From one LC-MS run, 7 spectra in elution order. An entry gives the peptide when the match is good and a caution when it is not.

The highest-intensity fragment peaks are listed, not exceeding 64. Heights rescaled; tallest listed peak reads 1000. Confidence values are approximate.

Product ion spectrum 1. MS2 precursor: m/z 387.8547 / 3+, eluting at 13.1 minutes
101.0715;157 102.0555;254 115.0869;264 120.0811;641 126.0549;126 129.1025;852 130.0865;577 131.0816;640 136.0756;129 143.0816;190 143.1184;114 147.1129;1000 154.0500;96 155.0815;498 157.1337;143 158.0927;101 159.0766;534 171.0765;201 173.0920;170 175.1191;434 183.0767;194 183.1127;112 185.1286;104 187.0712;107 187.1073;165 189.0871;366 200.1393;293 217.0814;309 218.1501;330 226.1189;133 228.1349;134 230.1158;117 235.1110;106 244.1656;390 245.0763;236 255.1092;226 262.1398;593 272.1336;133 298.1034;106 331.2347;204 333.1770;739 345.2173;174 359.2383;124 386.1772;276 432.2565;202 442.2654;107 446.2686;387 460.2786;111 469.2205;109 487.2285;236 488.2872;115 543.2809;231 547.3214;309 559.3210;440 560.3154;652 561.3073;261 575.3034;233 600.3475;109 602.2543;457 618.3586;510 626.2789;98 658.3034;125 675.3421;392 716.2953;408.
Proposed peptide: DRNTDNLADK - high
Mods: none | Intensity explained: 37% | Cleavages seen: 8 of 9
Explained peaks:
101.0715;157[?] 102.0555;254[?] 115.0869;264[?] 120.0811;641[?] 126.0549;126[?] 129.1025;852[y1-H2O] 130.0865;577[y1-NH3] 131.0816;640[?] 136.0756;129[?] 143.0816;190[?] 143.1184;114[?] 147.1129;1000[y1] 154.0500;96[?] 155.0815;498[?] 157.1337;143[?] 158.0927;101[?] 159.0766;534[?] 171.0765;201[?] 173.0920;170[?] 175.1191;434[?] 183.0767;194[?] 183.1127;112[?] 185.1286;104[?] 187.0712;107[?] 187.1073;165[?] 189.0871;366[?] 200.1393;293[?] 217.0814;309[?] 218.1501;330[?] 226.1189;133[?] 228.1349;134[?] 230.1158;117[?] 235.1110;106[b4-H2O^2] 244.1656;390[?] 245.0763;236[?] 255.1092;226[b2-NH3] 262.1398;593[y2] 272.1336;133[b2] 298.1034;106[?] 331.2347;204[?] 333.1770;739[y3] 345.2173;174[?] 359.2383;124[?] 386.1772;276[b3] 432.2565;202[?] 442.2654;107[?] 446.2686;387[y4] 460.2786;111[?] 469.2205;109[b4-H2O] 487.2285;236[b4] 488.2872;115[?] 543.2809;231[y5-NH3] 547.3214;309[?] 559.3210;440[?] 560.3154;652[?] 561.3073;261[?] 575.3034;233[?] 600.3475;109[?] 602.2543;457[b5] 618.3586;510[?] 626.2789;98[?] 658.3034;125[y6-NH3] 675.3421;392[y6] 716.2953;408[b6].

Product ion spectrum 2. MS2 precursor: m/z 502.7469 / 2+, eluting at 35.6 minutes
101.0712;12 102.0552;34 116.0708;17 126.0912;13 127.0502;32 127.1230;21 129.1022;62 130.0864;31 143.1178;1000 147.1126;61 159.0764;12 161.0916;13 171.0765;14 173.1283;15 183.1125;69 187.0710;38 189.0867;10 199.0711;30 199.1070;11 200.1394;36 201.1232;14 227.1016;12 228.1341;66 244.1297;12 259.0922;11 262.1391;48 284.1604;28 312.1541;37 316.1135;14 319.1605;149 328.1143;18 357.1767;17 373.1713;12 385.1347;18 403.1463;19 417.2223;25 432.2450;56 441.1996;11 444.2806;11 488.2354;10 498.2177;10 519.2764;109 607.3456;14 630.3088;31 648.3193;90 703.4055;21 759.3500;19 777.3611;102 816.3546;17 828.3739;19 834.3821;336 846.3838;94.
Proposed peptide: [Carbamidomethyl]-EAVEEDKK - very low; [Carbamidomethyl]-EAVEEKDK - very low
These differ by one swap of neighbours.
Explained peaks (top candidate):
101.0712;12[?] 102.0552;34[E immonium] 116.0708;17[?] 126.0912;13[?] 127.0502;32[?] 127.1230;21[?] 129.1022;62[y1-H2O] 130.0864;31[y1-NH3] 143.1178;1000[?] 147.1126;61[y1] 159.0764;12[a1] 161.0916;13[?] 171.0765;14[?] 173.1283;15[?] 183.1125;69[?] 187.0710;38[b1] 189.0867;10[?] 199.0711;30[?] 199.1070;11[?] 200.1394;36[?] 201.1232;14[?] 227.1016;12[?] 228.1341;66[?] 244.1297;12[?] 259.0922;11[?] 262.1391;48[?] 284.1604;28[?] 312.1541;37[?] 316.1135;14[?] 319.1605;149[?] 328.1143;18[?] 357.1767;17[b3] 373.1713;12[?] 385.1347;18[?] 403.1463;19[?] 417.2223;25[?] 432.2450;56[?] 441.1996;11[?] 444.2806;11[?] 488.2354;10[?] 498.2177;10[?] 519.2764;109[y4] 607.3456;14[?] 630.3088;31[y5-H2O] 648.3193;90[y5] 703.4055;21[?] 759.3500;19[?] 777.3611;102[?] 816.3546;17[?] 828.3739;19[?] 834.3821;336[?] 846.3838;94[?].

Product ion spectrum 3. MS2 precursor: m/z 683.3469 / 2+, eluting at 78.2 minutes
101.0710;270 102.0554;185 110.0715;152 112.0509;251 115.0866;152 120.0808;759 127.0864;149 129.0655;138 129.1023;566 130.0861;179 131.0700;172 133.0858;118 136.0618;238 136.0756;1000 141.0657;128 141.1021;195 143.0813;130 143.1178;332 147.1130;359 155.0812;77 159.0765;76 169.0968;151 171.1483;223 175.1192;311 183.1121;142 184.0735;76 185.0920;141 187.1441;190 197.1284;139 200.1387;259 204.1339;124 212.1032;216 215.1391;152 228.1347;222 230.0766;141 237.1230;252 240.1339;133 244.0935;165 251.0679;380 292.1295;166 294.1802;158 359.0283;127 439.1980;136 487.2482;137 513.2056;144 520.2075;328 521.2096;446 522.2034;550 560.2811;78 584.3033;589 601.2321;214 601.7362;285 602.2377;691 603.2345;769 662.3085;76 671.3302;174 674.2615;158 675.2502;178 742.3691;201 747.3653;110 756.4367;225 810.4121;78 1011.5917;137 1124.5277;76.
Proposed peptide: AGYFAIASPPGADK as its M+1 isotope - high
Mods: none | Intensity explained: 32% | Cleavages seen: 8 of 13
Explained peaks:
101.0710;270[a2] 102.0554;185[?] 110.0715;152[?] 112.0509;251[?] 115.0866;152[?] 120.0808;759[F immonium] 127.0864;149[?] 129.0655;138[b2] 129.1023;566[y1-H2O] 130.0861;179[y1-NH3] 131.0700;172[?] 133.0858;118[?] 136.0618;238[?] 136.0756;1000[Y immonium] 141.0657;128[?] 141.1021;195[?] 143.0813;130[?] 143.1178;332[?] 147.1130;359[y1] 155.0812;77[?] 159.0765;76[?] 169.0968;151[?] 171.1483;223[?] 175.1192;311[?] 183.1121;142[?] 184.0735;76[?] 185.0920;141[?] 187.1441;190[?] 197.1284;139[?] 200.1387;259[?] 204.1339;124[?] 212.1032;216[?] 215.1391;152[?] 228.1347;222[?] 230.0766;141[?] 237.1230;252[?] 240.1339;133[?] 244.0935;165[int GAD] 251.0679;380[?] 292.1295;166[b3] 294.1802;158[?] 359.0283;127[?] 439.1980;136[b4] 487.2482;137[y5] 513.2056;144[?] 520.2075;328[?] 521.2096;446[?] 522.2034;550[?] 560.2811;78[?] 584.3033;589[y6] 601.2321;214[?] 601.7362;285[?] 602.2377;691[?] 603.2345;769[?] 662.3085;76[?] 671.3302;174[y7] 674.2615;158[?] 675.2502;178[?] 742.3691;201[y8] 747.3653;110[?] 756.4367;225[?] 810.4121;78[?] 1011.5917;137[?] 1124.5277;76[?].

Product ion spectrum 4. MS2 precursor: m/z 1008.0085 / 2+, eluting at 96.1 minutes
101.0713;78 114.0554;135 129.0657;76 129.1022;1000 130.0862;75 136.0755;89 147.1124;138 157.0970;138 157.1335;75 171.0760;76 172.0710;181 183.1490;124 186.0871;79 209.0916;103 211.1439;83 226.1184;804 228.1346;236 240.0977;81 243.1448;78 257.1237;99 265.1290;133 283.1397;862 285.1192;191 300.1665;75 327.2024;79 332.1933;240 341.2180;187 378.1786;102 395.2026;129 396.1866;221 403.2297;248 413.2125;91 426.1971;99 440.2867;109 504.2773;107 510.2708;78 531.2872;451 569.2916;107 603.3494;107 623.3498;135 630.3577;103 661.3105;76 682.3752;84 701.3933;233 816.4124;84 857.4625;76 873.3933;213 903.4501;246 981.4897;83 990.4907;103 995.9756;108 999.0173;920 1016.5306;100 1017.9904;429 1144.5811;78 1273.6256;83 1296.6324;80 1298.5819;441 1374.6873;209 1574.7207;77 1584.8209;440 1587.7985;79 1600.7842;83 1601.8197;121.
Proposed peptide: GVAIVYLPAEQPDAEDAQK as its M+1 isotope - high
Mods: none | Intensity explained: 25% | Cleavages seen: 9 of 18
Explained peaks:
101.0713;78[Q immonium] 114.0554;135[?] 129.0657;76[?] 129.1022;1000[a2] 130.0862;75[y1-NH3] 136.0755;89[Y immonium] 147.1124;138[y1] 157.0970;138[b2] 157.1335;75[?] 171.0760;76[?] 172.0710;181[?] 183.1490;124[?] 186.0871;79[?] 209.0916;103[?] 211.1439;83[?] 226.1184;804[?] 228.1346;236[b3] 240.0977;81[?] 243.1448;78[?] 257.1237;99[?] 265.1290;133[?] 283.1397;862[?] 285.1192;191[?] 300.1665;75[?] 327.2024;79[?] 332.1933;240[?] 341.2180;187[b4] 378.1786;102[?] 395.2026;129[?] 396.1866;221[?] 403.2297;248[?] 413.2125;91[?] 426.1971;99[int PAEQ] 440.2867;109[b5] 504.2773;107[?] 510.2708;78[?] 531.2872;451[?] 569.2916;107[?] 603.3494;107[b6] 623.3498;135[?] 630.3577;103[?] 661.3105;76[y6] 682.3752;84[?] 701.3933;233[?] 816.4124;84[?] 857.4625;76[?] 873.3933;213[y8] 903.4501;246[?] 981.4897;83[?] 990.4907;103[?] 995.9756;108[?] 999.0173;920[?] 1016.5306;100[?] 1017.9904;429[?] 1144.5811;78[?] 1273.6256;83[?] 1296.6324;80[?] 1298.5819;441[y12] 1374.6873;209[?] 1574.7207;77[y14] 1584.8209;440[?] 1587.7985;79[?] 1600.7842;83[?] 1601.8197;121[?].

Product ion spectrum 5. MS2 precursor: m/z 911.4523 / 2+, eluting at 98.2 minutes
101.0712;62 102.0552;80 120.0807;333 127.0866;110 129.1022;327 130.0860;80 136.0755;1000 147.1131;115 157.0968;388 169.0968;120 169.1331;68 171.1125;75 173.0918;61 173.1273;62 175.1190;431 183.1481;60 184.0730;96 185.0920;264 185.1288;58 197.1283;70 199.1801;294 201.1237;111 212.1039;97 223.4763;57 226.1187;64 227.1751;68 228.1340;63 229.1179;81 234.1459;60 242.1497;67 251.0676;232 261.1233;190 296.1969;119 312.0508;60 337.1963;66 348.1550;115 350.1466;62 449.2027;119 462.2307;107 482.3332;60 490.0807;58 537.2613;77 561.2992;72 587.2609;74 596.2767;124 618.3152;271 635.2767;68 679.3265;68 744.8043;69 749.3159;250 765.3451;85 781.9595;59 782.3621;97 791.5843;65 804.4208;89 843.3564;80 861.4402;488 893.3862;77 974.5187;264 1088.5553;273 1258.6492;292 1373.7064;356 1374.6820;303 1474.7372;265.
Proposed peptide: SPYTN[Deamidated]GLNLGSVGVATDR - fairly high
Mods: deamidation on N5 | Intensity explained: 47% | Cleavages seen: 10 of 17
Explained peaks:
101.0712;62[?] 102.0552;80[?] 120.0807;333[?] 127.0866;110[?] 129.1022;327[?] 130.0860;80[?] 136.0755;1000[Y immonium] 147.1131;115[?] 157.0968;388[a2] 169.0968;120[?] 169.1331;68[?] 171.1125;75[int GL] 173.0918;61[int AT] 173.1273;62[?] 175.1190;431[y1] 183.1481;60[?] 184.0730;96[?] 185.0920;264[b2] 185.1288;58[?] 197.1283;70[?] 199.1801;294[?] 201.1237;111[?] 212.1039;97[?] 223.4763;57[?] 226.1187;64[?] 227.1751;68[?] 228.1340;63[int LN] 229.1179;81[?] 234.1459;60[?] 242.1497;67[?] 251.0676;232[?] 261.1233;190[int PY] 296.1969;119[?] 312.0508;60[?] 337.1963;66[?] 348.1550;115[b3] 350.1466;62[?] 449.2027;119[b4] 462.2307;107[y4] 482.3332;60[?] 490.0807;58[?] 537.2613;77[?] 561.2992;72[y5] 587.2609;74[?] 596.2767;124[?] 618.3152;271[y6] 635.2767;68[?] 679.3265;68[?] 744.8043;69[?] 749.3159;250[?] 765.3451;85[?] 781.9595;59[?] 782.3621;97[?] 791.5843;65[?] 804.4208;89[y8] 843.3564;80[?] 861.4402;488[y9] 893.3862;77[?] 974.5187;264[y10] 1088.5553;273[?] 1258.6492;292[?] 1373.7064;356[y14] 1374.6820;303[?] 1474.7372;265[y15].

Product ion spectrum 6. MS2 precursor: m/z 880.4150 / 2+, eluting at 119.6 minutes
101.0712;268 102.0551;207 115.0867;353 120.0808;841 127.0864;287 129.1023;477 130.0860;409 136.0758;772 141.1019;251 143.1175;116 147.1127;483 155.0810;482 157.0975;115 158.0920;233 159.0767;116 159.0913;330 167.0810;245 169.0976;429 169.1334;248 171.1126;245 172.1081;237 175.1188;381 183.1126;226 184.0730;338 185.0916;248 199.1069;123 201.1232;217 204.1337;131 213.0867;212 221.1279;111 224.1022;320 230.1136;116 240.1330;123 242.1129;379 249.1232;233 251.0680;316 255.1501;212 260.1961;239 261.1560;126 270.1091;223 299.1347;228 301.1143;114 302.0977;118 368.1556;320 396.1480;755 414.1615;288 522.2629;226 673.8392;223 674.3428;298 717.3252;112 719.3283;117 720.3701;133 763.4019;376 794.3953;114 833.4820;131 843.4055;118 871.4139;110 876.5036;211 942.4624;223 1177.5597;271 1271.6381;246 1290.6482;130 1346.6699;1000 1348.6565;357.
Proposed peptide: N[Deamidated]GPGSPGGSSWTVEWLK - medium
Explained peaks:
101.0712;268[?] 102.0551;207[E immonium] 115.0867;353[?] 120.0808;841[?] 127.0864;287[?] 129.1023;477[y1-H2O] 130.0860;409[y1-NH3] 136.0758;772[?] 141.1019;251[?] 143.1175;116[?] 147.1127;483[y1] 155.0810;482[?] 157.0975;115[?] 158.0920;233[?] 159.0767;116[?] 159.0913;330[W immonium] 167.0810;245[?] 169.0976;429[?] 169.1334;248[?] 171.1126;245[?] 172.1081;237[?] 175.1188;381[?] 183.1126;226[?] 184.0730;338[?] 185.0916;248[?] 199.1069;123[?] 201.1232;217[?] 204.1337;131[?] 213.0867;212[?] 221.1279;111[?] 224.1022;320[?] 230.1136;116[?] 240.1330;123[?] 242.1129;379[a3] 249.1232;233[?] 251.0680;316[?] 255.1501;212[?] 260.1961;239[y2] 261.1560;126[?] 270.1091;223[b3] 299.1347;228[int GPGS] 301.1143;114[?] 302.0977;118[?] 368.1556;320[?] 396.1480;755[b5-H2O] 414.1615;288[b5] 522.2629;226[?] 673.8392;223[y12^2] 674.3428;298[y12^2+i] 717.3252;112[?] 719.3283;117[?] 720.3701;133[?] 763.4019;376[?] 794.3953;114[y15^2] 833.4820;131[?] 843.4055;118[?] 871.4139;110[precursor-H2O^2] 876.5036;211[?] 942.4624;223[?] 1177.5597;271[?] 1271.6381;246[?] 1290.6482;130[?] 1346.6699;1000[y12] 1348.6565;357[?].

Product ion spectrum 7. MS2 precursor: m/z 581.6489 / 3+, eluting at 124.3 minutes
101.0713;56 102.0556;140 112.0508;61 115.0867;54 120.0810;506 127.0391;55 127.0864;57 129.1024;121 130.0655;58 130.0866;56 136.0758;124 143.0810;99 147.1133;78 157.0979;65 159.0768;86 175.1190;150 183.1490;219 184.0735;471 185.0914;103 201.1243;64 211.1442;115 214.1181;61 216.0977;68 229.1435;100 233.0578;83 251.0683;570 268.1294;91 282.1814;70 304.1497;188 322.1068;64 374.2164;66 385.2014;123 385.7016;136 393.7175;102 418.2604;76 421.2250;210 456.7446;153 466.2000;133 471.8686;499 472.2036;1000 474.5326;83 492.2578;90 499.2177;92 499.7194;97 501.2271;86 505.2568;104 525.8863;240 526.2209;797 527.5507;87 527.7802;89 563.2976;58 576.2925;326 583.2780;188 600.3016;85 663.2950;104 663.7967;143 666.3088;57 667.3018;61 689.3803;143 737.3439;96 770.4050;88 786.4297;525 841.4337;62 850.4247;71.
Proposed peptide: TGGLGDVVGSLPIAMAQR as its M+1 isotope - high
Mods: none | Intensity explained: 20% | Cleavages seen: 10 of 17
Explained peaks:
101.0713;56[Q immonium] 102.0556;140[?] 112.0508;61[?] 115.0867;54[?] 120.0810;506[?] 127.0391;55[?] 127.0864;57[?] 129.1024;121[?] 130.0655;58[?] 130.0866;56[?] 136.0758;124[?] 143.0810;99[?] 147.1133;78[?] 157.0979;65[?] 159.0768;86[b2] 175.1190;150[y1] 183.1490;219[?] 184.0735;471[?] 185.0914;103[?] 201.1243;64[?] 211.1442;115[?] 214.1181;61[?] 216.0977;68[b3] 229.1435;100[?] 233.0578;83[?] 251.0683;570[?] 268.1294;91[?] 282.1814;70[?] 304.1497;188[?] 322.1068;64[?] 374.2164;66[y3] 385.2014;123[y7-NH3^2] 385.7016;136[y7-NH3^2+i] 393.7175;102[y7^2] 418.2604;76[?] 421.2250;210[?] 456.7446;153[?] 466.2000;133[?] 471.8686;499[?] 472.2036;1000[?] 474.5326;83[?] 492.2578;90[?] 499.2177;92[?] 499.7194;97[?] 501.2271;86[b6] 505.2568;104[y4] 525.8863;240[?] 526.2209;797[?] 527.5507;87[?] 527.7802;89[?] 563.2976;58[?] 576.2925;326[y5] 583.2780;188[?] 600.3016;85[b7] 663.2950;104[?] 663.7967;143[?] 666.3088;57[?] 667.3018;61[?] 689.3803;143[y6] 737.3439;96[?] 770.4050;88[?] 786.4297;525[y7] 841.4337;62[?] 850.4247;71[?].

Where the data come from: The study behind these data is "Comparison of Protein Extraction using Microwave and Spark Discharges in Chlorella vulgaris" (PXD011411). Sample source (organism): Chlorella vulgaris. The study compares protein extraction from the green alga Chlorella vulgaris by classical microwave treatment and by a self-developed spark discharge (plasma), and looks at protein modifications to judge which method is gentler. Proteins were recovered from the supernatant and the pellet, processed either directly after treatment or after 2 h incubation on ice. Sample conditions: material: whole cells; treatment: spark discharge; extract: pellet; time: directly processed. Cleaved with trypsin. The measurements used Q Exactive as the mass spectrometer and HCD for fragmentation.